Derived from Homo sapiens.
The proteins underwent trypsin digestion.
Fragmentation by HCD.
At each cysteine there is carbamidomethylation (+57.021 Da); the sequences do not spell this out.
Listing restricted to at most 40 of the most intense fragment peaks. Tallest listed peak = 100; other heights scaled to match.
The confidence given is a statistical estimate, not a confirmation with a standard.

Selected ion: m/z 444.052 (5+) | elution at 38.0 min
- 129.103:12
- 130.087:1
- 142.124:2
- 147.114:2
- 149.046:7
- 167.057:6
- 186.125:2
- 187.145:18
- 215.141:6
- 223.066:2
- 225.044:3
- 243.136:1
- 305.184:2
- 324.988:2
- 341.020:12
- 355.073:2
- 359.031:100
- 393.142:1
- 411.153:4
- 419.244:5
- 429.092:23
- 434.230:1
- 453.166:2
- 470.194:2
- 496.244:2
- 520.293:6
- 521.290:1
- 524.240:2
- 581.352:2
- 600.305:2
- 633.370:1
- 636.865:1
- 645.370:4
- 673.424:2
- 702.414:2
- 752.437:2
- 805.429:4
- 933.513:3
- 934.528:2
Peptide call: NEDKILTIEVKKGWKEGTK [fairly confident]
Modifications: none | Share of listed intensity explained: 13% | Residues the ladder does not order: N1-I5, T7-I8, E9-K12, G13-K15, G17-T18
Fragment assignments:
- y(1)-H2O, 129.103
- y(1)-NH3, 130.087
- y(1), 147.114
- y(3), 305.184
- y(4), 434.230
- b(4)-NH3, 470.194
- b(5), 600.305
- b(11)-H2O(2+), 633.370
- y(11)(2+), 645.370
- y(13)(2+), 752.437
- y(7), 805.429